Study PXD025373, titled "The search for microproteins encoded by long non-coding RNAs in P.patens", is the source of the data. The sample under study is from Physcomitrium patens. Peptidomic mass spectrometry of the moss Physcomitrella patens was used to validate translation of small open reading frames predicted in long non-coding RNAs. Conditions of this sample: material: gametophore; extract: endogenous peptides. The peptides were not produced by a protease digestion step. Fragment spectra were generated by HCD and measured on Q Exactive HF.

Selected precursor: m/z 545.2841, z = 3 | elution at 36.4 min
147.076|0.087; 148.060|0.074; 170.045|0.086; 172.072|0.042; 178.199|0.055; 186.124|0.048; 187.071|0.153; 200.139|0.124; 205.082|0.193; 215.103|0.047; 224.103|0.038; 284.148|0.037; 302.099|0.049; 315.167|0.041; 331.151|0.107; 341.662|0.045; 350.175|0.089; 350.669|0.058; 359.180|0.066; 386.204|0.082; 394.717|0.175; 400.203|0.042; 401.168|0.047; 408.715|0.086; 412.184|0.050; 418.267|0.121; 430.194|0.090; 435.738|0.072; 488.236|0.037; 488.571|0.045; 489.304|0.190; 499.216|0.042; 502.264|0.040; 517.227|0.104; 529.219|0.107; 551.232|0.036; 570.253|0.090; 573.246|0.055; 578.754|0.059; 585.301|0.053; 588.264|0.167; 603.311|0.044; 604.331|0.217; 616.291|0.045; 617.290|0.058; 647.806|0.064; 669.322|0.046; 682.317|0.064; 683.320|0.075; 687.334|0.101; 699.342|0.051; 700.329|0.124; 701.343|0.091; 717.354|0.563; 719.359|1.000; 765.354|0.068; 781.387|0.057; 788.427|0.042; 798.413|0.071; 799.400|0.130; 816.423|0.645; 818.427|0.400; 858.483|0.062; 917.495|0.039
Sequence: AKSNTTNVVDDAKSAL
Confidence in the match: 0.99
Other candidates: none close
Formula: C67H116N20O27; Bonds covered: 9 of 15; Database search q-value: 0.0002; Protein: Uncharacterized protein (LOC112272658, A0A2K1IX92); Neutral mass: 1632.830 Da; Order not fixed by the main ion series: A1-K2, S3-T5, K13-L16
Peak assignments:
internal DA	187.071
b2	200.139
internal VD	215.103
internal DDA	302.099
internal TNV	315.167
b7-H2O++	350.175
b7-NH3++	350.669
b7++	359.180
b8-NH3++	400.203
internal VDDA	401.168
b8++	408.715
y4	418.267
internal DDAK	430.194
y5	489.304
b5	502.264
b6-H2O	585.301
b6	603.311
y6	604.331
b7-H2O	699.342
b7-NH3	700.329
y7-H2O	701.343
b7	717.354
y7	719.359
a8	788.427
b8-H2O	798.413
b8-NH3	799.400
b8	816.423
y8	818.427
y9	917.495